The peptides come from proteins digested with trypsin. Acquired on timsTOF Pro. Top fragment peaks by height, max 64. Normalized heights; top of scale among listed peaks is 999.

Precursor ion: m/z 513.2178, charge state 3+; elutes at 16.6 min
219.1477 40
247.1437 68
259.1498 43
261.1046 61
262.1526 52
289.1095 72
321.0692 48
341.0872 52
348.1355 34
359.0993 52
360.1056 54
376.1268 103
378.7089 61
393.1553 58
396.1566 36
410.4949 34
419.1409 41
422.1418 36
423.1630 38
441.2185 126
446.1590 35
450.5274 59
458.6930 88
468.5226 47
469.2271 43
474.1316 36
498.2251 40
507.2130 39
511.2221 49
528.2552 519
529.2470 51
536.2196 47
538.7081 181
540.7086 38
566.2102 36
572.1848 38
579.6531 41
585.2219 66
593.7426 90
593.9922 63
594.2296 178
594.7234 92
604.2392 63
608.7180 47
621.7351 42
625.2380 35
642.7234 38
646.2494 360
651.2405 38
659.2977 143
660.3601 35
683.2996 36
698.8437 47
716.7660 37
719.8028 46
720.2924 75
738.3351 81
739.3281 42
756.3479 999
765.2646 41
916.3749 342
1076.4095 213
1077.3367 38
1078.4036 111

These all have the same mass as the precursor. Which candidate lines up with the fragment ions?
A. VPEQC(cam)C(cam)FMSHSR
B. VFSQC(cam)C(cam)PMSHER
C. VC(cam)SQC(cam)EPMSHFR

Answer: B, VFSQC(cam)C(cam)PMSHER. b and y ion matches: 1 for A, 10 for B and 0 for C.

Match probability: 99%
Peak identities:
a2	219.1477
b2	247.1437
int C(cam)C(cam)	321.0692
int SQC(cam)	376.1268
y3	441.2185
y7^2	458.6930
p-H2O^3	507.2130
y4-NH3	511.2221
y4	528.2552
y8^2	538.7081
y9-H2O^2	593.7426
y9-NH3^2	594.2296
y10^2	646.2494
y5	659.2977
y6-H2O	738.3351
y6-NH3	739.3281
y6	756.3479
b6-NH3	765.2646
y7	916.3749
y8	1076.4095